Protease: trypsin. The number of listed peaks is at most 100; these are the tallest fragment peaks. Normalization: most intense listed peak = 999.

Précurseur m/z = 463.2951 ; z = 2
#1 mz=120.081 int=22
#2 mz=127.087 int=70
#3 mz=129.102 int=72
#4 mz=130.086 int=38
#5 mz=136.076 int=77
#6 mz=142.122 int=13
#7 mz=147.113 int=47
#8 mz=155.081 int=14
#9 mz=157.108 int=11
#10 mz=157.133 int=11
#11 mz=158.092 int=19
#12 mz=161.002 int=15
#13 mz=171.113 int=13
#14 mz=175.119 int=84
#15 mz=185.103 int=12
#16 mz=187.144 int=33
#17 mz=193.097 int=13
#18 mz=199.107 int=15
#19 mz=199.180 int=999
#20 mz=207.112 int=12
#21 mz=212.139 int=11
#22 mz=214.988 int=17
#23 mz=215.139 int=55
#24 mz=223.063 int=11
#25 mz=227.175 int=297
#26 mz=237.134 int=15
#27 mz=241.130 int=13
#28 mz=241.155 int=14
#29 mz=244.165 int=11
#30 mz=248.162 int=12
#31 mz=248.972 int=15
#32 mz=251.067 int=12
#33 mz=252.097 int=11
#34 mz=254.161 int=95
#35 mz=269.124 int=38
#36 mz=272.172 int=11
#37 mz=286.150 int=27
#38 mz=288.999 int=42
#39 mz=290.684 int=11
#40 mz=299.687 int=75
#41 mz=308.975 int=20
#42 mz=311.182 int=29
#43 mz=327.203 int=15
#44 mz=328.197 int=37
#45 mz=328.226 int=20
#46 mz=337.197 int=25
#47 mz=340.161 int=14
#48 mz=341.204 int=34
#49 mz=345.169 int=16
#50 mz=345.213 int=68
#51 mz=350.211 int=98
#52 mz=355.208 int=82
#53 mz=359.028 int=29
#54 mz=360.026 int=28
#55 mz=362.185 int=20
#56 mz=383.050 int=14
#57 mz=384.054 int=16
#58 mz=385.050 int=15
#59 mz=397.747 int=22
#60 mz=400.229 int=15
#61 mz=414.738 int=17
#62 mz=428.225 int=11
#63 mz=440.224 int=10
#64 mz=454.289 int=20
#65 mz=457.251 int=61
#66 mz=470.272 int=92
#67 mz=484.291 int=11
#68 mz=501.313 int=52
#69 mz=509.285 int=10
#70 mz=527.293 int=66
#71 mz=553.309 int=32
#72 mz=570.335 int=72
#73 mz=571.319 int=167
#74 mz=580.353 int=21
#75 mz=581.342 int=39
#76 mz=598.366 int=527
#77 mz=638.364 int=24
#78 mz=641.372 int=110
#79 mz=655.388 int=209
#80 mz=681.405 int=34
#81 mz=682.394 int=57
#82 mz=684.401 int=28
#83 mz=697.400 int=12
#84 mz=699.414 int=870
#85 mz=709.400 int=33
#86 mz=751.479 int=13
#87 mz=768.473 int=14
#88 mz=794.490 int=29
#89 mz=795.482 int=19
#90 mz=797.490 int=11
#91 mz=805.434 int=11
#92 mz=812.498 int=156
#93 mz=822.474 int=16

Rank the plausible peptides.
LITPRPTK
Match probability: 99%

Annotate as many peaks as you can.
147.113 y1+
248.162 y2+
345.213 y3+
501.313 y4+
598.366 y5+
299.687 y5++
699.414 y6+
350.211 y6++
812.498 y7+
227.175 b2+
328.226 b3+
129.102 y1-H2O+
130.086 y1-NH3+
327.203 y3-H2O+
484.291 y4-NH3+
580.353 y5-H2O+
581.342 y5-NH3+
290.684 y5-H2O++
681.405 y6-H2O+
682.394 y6-NH3+
341.204 y6-H2O++
794.490 y7-H2O+
397.747 y7-H2O++
199.180 a2+
454.289 p-H2O++
171.113 internal-TP-CO
187.144 internal-IT-CO
199.107 internal-TP
215.139 internal-IT
254.161 internal-PR
337.197 internal-TPR-H2O
355.208 internal-TPR

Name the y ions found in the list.
y1, y2, y3, y4, y5, y6 and y7.

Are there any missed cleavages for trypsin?
No.